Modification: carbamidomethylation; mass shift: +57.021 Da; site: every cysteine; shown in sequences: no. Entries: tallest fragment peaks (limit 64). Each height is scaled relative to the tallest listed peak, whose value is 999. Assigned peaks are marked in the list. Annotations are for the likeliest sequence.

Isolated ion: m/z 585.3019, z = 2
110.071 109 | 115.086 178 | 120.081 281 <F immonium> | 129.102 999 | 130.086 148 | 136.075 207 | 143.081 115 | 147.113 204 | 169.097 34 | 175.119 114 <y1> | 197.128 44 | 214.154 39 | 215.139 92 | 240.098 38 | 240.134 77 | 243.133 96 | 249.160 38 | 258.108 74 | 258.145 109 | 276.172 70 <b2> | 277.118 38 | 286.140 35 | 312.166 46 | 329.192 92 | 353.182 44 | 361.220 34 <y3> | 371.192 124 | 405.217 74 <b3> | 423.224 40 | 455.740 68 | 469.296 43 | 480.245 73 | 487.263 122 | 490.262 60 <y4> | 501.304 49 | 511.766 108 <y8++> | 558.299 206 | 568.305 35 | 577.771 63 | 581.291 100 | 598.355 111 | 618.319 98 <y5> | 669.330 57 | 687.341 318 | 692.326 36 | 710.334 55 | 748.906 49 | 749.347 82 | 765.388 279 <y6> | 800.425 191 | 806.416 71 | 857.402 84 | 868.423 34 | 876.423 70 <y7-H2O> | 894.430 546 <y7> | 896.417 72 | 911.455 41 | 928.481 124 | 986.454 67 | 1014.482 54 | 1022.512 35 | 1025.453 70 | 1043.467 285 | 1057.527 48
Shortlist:
  FKEFQEVSR, probability 99%
Elemental formula: C53H80N14O16; Mass error: +1.3 ppm; Intensity explained: 23%; Cleavages seen: 7 of 8; Taxon: Mus musculus; Order not fixed by the main ion series: V7-S8
Another precursor seems to contribute: KGEFETGFEK [z=2] - y1 147.11, y3 423.22, y4 480.25, y5 581.29, b6 692.33, y6 710.33, b7 749.35, y7 857.40, b8 896.42, b9 1025.45, y9 1043.47

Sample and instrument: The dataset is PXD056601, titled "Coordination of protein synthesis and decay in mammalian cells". The origin of the sample is Mus musculus. The digesting enzyme was trypsin. Data were collected with HCD fragmentation on Orbitrap Exploris 480.